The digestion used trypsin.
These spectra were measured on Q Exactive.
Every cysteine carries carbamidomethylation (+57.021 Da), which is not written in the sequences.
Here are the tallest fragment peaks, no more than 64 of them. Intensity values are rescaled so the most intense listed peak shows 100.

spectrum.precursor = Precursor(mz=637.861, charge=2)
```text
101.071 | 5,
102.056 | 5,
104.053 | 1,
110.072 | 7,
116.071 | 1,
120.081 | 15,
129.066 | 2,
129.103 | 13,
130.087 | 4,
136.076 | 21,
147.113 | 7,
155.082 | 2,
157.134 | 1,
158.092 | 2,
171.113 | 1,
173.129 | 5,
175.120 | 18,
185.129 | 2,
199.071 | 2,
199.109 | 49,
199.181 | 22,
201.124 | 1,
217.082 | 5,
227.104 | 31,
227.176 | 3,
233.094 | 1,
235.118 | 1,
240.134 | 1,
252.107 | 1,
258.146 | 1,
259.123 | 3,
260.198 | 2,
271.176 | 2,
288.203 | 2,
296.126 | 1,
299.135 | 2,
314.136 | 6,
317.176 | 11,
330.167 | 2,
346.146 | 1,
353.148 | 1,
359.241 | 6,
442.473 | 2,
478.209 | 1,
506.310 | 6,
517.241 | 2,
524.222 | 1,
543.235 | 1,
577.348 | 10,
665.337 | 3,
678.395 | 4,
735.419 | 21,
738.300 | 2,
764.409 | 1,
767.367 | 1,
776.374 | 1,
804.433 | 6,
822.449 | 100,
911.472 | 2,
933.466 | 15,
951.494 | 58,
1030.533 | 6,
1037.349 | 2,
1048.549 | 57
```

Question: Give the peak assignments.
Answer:
102.056	immonium E
120.081	immonium F
157.134	internal-AL-CO
158.092	y1-NH3
175.120	y1
185.129	internal-AL
199.071	internal-ES-H2O
199.109	internal-PE-CO
199.181	a2
217.082	internal-ES
227.104	internal-PE
227.176	b2
271.176	y2-NH3
288.203	y2
296.126	internal-PES-H2O
314.136	internal-PES
359.241	y3
506.310	y4
577.348	y5
678.395	y6
735.419	y7
804.433	y8-H2O
822.449	y8
951.494	y9
1030.533	y10-H2O
1048.549	y10

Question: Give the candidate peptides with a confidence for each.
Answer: LLPESGTAFALR
P(correct): 0.99
Further peaks fit a co-eluting peptide: HNQSGMTEIFVFNQTR/3 at m/z 636.98, with b5 524.222, y5 665.337, y6 764.409, y7 911.472